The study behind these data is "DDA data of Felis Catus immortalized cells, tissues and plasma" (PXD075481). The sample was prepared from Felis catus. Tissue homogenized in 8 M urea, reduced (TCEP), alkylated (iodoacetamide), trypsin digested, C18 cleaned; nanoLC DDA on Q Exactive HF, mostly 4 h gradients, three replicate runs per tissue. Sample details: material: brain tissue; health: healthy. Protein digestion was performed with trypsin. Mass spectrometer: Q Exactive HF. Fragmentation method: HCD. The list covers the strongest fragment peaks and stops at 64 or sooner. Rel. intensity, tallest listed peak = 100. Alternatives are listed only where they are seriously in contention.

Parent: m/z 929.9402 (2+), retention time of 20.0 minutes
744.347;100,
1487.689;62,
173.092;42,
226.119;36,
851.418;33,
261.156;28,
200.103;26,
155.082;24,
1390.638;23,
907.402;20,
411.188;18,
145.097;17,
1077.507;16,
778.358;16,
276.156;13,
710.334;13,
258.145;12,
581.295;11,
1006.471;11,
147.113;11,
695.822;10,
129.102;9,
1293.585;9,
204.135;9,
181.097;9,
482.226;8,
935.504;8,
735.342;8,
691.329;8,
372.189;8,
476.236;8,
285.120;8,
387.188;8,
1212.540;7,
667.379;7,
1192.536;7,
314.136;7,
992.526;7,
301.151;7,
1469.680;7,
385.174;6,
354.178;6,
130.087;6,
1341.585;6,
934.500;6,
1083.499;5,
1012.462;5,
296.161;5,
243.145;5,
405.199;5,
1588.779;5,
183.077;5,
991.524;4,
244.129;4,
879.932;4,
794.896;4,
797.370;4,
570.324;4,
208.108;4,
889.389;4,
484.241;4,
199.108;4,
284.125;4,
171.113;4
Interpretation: ATAQPPTDAVESSQAEEK
Certainty: confident
PTMs: none
Elemental formula: C76H123N21O33
Calculated monoisotopic mass: 1857.8592 Da
Intensity explained: 77%
Backbone bonds with an ion: 15 of 17
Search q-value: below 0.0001
Taxon: Felis catus
Annotation: 147.11 y1 +K, 276.16 y2 +E, 405.20 y3 +E, 476.24 y4 +A, 691.33 y6 +SQ, 778.36 y7 +S, 907.40 y8 +E, 1006.47 y9 +V, 1077.51 y10 +A, 1192.54 y11 +D, 1293.59 y12 +T, 1390.64 y13 +P, 695.82 y13++, 1487.69 y14 +P, 744.35 y14++, 173.09 b2 +AT, 244.13 b3 +A, 372.19 b4 +Q, 129.10 y1-H2O, 130.09 y1-NH3, 258.15 y2-H2O, 387.19 y3-H2O, 889.39 y8-H2O, 1469.68 y14-H2O, 735.34 y14-H2O++, 155.08 b2-H2O, 226.12 b3-H2O, 354.18 b4-H2O, 145.10 a2, 171.11 internal-AV, 181.10 internal-PT-H2O, 199.11 internal-PT, 200.10 internal-AQ, 296.16 internal-PPT, 301.15 internal-TAQ, 314.14 internal-PTD, 385.17 internal-PTDA, 411.19 internal-PPTD, 482.23 internal-PPTDA, 484.24 internal-PTDAV, 581.30 internal-PPTDAV